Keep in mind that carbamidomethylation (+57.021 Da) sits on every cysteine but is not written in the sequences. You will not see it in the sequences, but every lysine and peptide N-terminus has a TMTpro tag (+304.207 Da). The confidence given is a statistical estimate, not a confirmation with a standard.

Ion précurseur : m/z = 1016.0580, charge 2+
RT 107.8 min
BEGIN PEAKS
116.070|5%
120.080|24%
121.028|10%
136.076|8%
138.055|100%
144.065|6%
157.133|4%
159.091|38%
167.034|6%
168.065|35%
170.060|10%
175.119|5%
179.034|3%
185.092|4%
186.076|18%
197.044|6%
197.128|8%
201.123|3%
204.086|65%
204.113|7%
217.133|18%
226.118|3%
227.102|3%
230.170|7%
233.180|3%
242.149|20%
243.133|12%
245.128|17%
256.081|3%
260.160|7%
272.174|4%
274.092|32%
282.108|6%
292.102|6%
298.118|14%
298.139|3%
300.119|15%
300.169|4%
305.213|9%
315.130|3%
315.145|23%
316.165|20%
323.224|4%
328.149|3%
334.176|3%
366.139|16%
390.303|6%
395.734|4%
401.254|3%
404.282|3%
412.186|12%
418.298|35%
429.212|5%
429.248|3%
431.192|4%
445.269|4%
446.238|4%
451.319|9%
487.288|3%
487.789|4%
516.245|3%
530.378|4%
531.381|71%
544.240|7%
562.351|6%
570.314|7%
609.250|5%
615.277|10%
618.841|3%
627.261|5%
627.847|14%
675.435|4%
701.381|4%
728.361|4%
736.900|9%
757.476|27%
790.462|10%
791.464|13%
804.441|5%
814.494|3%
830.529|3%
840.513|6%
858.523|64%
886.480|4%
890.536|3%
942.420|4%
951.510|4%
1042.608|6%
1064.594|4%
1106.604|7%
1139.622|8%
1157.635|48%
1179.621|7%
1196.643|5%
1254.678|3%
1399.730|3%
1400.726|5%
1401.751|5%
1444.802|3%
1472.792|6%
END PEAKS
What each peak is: 260.16 = y2 | 446.24 = y3 | 418.30 = b1 | 531.38 = b2 | 757.48 = b4 | 858.52 = b5 | 1042.61 = b7 | 1157.64 = b8 | 1254.68 = b9 | 1401.75 = b10 | 1472.79 = b11 | 242.15 = y2-H2O | 243.13 = y2-NH3 | 429.21 = y3-NH3 | 840.51 = b5-H2O | 1139.62 = b8-H2O | 390.30 = a1 | 830.53 = a5 | 1444.80 = a11 | 282.11 = int(PSD-H2O) | 300.12 = int(PSD) | 316.17 = int(PFA) | 328.15 = int(PET) | 429.25 = int(PFAI) | 431.19 = int(DPFA) | 544.24 = int(PSDPF) | 615.28 = int(PSDPFA) | 627.26 = int(PETPSD) | 120.08 = Imm-F | 159.09 = Imm-W | 305.21 = whole tag
Best match: LLPETPSDPFAIWQI - 0.99
Modified residues: only the fixed ones
Mass error: -1.7 ppm
Intensity explained: 43%
Bond coverage: 11 of 14
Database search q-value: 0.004
Protein: Collagen alpha-1(XII) chain (COL12A1, Q99715)
Measured neutral mass: 2030.101 Da

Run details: The sample was obtained from Homo sapiens. Digestion of the proteins employed trypsin. Instrument: Orbitrap Exploris 480, HCD.